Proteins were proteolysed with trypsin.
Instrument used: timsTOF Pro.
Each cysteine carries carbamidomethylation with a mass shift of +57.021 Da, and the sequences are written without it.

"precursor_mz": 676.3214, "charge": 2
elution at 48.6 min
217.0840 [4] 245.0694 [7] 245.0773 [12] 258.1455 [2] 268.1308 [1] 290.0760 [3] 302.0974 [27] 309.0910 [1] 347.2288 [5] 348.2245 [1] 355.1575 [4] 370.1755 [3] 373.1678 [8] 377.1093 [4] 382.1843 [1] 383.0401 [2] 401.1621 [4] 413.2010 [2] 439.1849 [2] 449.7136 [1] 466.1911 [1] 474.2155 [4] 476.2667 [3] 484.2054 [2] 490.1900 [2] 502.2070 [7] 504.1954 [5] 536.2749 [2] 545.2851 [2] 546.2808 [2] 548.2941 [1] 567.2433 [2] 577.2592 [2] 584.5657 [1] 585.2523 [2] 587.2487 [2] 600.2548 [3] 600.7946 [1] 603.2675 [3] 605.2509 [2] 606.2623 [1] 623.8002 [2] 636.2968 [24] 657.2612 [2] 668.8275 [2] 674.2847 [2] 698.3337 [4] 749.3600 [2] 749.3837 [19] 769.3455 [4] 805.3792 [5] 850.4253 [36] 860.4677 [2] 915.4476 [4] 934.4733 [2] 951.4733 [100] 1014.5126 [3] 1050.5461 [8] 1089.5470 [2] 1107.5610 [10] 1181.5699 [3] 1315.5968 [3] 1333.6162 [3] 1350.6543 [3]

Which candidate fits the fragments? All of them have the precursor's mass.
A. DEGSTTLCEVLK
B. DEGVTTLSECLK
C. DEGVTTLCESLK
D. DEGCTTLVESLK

It's C: DEGVTTLCESLK. Counting the matched b and y ions gives 4 for A, 11 for B, 13 for C and 6 for D.

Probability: 99%
Marked peaks: 951.4733 (y8+), 850.4253 (y7+), 302.0974 (b3+), 636.2968 (y5+), 749.3837 (y6+), 245.0773 (b2+), 1107.5610 (y10+), 373.1678 (a4+), 1050.5461 (y9+), 502.2070 (b5+), 347.2288 (y3+), 698.3337 (b7-H2O+), 401.1621 (b4+), 377.1093 (int. CES), 217.0840 (a2+), 474.2155 (a5+), 476.2667 (y4+), 290.0760 (int. CE), 603.2675 (b6+), 490.1900 (int. LCES), 484.2054 (b5-H2O+), 585.2523 (b6-H2O+), 545.2851 (y10-H2O++), 934.4733 (y8-NH3+), 1089.5470 (y10-H2O+)